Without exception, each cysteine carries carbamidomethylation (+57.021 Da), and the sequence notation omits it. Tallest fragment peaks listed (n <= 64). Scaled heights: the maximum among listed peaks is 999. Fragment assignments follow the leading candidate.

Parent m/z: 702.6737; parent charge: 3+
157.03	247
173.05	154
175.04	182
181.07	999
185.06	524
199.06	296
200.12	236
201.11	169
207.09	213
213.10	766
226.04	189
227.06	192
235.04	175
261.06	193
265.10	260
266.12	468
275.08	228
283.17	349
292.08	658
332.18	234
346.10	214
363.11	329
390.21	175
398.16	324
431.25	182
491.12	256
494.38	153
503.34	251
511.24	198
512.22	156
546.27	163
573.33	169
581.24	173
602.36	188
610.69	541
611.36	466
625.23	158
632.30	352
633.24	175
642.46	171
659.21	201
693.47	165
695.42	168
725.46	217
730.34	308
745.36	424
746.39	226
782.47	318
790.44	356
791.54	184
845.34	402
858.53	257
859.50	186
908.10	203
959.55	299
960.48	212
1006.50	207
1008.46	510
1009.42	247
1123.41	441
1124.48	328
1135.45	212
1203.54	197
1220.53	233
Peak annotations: 283.17 -> y2; 398.16 -> y3; 511.24 -> y4; 695.42 -> y6; 782.47 -> y7; 1006.50 -> y9; 1135.45 -> y10; 625.23 -> y11^2+; 725.46 -> y13^2+; 908.10 -> y16^2+; 292.08 -> b2; 363.11 -> b3; 265.10 -> y2-H2O; 266.12 -> y2-NH3; 275.08 -> b2-NH3; 346.10 -> b3-NH3
Match: YQAYMSNLESHSAILDQK[+8.0142] (confidence 99%)
Molecular formula: C85[13C]6H140N22[15N]2O31S
Calculated mass: 2104.9979 Da
Precursor mass error: +0.6 ppm
Protein match: Kinetochore protein NDC80 homolog (NDC80, O14777)
Residues: 310-327
Neutral mass: 2104.999 Da

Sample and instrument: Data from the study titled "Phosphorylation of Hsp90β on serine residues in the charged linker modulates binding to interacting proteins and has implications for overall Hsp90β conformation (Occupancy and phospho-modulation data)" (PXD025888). The sample under study is from Homo sapiens. Instrument | Orbitrap Fusion. MS2 resolution: low (0.5 m/z tolerance).